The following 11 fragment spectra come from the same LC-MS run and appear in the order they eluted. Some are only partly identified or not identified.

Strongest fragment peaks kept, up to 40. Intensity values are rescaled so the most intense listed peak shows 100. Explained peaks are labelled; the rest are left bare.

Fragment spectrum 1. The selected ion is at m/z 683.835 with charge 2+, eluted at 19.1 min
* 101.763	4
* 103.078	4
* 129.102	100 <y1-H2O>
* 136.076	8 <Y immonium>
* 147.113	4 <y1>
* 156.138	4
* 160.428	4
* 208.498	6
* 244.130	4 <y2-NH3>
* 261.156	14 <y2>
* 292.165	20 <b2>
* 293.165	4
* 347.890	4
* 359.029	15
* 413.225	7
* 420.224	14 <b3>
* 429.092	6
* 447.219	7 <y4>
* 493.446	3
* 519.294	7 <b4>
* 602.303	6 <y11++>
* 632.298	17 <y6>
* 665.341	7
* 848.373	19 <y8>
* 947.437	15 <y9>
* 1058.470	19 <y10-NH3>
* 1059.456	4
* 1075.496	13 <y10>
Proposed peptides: {"YKQVTN[Deamidated]GQGENK": "98%"}

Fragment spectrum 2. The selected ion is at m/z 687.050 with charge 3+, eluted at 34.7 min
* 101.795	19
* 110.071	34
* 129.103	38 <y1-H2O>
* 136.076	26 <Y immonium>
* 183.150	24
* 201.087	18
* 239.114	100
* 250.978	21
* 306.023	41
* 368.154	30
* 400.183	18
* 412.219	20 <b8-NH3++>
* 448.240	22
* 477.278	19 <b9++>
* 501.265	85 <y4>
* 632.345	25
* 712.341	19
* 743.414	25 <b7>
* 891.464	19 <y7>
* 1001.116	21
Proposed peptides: {"RISNSGKPLTIYVQPEQK at M+1": "60%"}

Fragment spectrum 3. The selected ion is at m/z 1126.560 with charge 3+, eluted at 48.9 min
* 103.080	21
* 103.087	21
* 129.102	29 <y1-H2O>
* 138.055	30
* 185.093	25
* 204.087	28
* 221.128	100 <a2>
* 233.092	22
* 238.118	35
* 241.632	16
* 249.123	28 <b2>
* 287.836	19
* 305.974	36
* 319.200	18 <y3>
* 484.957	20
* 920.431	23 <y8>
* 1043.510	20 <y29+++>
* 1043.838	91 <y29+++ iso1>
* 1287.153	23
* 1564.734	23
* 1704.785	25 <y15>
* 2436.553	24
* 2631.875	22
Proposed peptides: {"TFPSASNTQATPDLLKGQQELTQQTNEETAK at M+1": "50%"}

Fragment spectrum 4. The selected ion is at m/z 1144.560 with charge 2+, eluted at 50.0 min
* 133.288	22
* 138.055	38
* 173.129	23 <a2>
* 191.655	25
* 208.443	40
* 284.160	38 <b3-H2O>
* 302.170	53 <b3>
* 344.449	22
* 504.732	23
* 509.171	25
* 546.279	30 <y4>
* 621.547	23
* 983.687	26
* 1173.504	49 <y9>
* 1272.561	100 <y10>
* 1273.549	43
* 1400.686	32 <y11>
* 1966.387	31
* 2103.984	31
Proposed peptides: {"TVTINTEQKVSDFYDIEER at M+1": "85%"}

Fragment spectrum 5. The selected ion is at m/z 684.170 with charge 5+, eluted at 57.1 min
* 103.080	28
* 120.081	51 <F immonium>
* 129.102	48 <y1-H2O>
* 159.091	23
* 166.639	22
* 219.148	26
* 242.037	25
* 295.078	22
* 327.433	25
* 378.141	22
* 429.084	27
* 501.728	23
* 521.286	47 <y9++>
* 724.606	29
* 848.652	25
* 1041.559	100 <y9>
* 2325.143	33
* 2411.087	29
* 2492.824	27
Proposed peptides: {"AFKEVFGDLLLTKPTEASADQLPSPSQLREK at M+1": "60%"}

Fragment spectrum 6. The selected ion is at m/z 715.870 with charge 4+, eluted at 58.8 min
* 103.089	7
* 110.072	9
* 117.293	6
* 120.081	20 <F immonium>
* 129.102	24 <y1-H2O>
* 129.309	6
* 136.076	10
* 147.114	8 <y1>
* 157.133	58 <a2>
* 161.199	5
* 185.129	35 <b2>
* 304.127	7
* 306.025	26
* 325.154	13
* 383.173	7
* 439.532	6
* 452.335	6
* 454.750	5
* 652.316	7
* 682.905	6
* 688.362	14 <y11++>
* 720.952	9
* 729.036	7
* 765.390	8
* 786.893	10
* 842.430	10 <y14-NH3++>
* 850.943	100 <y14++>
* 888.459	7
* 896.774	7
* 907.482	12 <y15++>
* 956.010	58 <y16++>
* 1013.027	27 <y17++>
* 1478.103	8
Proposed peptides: {"ALESSFAQNPLPLDEELDRLRSETK at M+2": "85%"}

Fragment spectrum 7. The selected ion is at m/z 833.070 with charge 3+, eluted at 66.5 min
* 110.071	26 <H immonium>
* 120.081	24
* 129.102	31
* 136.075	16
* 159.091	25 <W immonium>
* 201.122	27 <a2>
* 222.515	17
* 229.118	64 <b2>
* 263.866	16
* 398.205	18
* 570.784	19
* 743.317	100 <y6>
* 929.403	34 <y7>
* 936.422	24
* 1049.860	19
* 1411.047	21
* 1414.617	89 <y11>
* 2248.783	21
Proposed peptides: {"VEEAGLQELIPTTWWPHC[Carbamidomethyl]SSR at M+1": "55%"}

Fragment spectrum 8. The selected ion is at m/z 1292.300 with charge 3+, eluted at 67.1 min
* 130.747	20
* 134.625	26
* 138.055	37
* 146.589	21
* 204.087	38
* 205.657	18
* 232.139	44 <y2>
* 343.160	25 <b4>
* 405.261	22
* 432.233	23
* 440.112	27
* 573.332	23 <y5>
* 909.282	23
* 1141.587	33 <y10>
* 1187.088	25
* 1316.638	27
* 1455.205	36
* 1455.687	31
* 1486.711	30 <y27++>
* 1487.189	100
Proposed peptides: {"AGVDYAPNLPPFPSPADVKETMTP[Oxidation]GYPQDLDIIDGR at M+2": "30%", "AGVDYAPNLPPFPSPADVKETM[Oxidation]TPGYPQDLDIIDGR at M+2": "20%"}
Positional isomers that this scan does not fully resolve.

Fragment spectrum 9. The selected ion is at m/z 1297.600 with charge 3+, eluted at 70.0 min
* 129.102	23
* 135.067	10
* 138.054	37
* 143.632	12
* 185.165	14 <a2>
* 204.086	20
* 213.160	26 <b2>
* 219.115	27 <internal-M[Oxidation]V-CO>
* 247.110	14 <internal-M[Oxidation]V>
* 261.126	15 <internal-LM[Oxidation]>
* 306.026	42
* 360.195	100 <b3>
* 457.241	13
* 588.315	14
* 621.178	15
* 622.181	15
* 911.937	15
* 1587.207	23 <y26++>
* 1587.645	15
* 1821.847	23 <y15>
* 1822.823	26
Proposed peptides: {"VLM[Oxidation]VEEPSMN[Deamidated]LEWLYGC[Carbamidomethyl]PPPYHTFEEPVYMKS at M+1": "35%", "VLM[Oxidation]VEEPSMNLEWLYGC[Carbamidomethyl]PPPYHTFEEPVYMKS at M+2": "25%"}
A deamidated peptide is hard to tell from a heavier isotope of the unmodified one.

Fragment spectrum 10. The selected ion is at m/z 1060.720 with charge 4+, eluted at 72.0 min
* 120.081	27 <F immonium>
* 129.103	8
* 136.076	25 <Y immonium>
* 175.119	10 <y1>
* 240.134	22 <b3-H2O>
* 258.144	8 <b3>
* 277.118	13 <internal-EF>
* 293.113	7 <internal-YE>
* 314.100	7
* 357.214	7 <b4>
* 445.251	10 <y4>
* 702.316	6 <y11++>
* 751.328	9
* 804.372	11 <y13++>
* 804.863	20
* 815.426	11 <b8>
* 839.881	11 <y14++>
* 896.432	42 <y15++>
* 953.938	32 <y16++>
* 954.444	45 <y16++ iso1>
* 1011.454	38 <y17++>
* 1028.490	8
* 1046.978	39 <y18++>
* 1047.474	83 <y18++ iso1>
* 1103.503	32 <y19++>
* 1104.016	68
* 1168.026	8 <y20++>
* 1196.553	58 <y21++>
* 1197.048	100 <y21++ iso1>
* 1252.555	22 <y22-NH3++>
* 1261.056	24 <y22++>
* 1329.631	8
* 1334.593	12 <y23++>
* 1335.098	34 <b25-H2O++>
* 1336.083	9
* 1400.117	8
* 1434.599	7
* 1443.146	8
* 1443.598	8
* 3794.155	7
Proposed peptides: {"GSLVKDSQYEMDSEFEGELADDLAGFYRSEYMEGNVR at M+3": "90%"}

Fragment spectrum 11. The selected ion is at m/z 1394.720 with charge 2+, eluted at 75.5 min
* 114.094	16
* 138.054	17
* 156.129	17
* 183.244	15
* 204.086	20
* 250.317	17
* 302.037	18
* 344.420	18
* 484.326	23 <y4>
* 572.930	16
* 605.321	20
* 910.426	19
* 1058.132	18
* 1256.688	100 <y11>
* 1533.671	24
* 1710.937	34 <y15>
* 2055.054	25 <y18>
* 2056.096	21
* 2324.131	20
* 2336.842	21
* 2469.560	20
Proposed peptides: {"SATLC[Carbamidomethyl]SLPSC[Carbamidomethyl]PPFIPLNFEATPIVR at M+1": "60%"}

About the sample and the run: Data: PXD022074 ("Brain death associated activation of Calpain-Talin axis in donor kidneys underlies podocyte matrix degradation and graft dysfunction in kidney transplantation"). Derived from Homo sapiens. The protease used was trypsin. The experiment used Q Exactive HF as its mass spectrometer.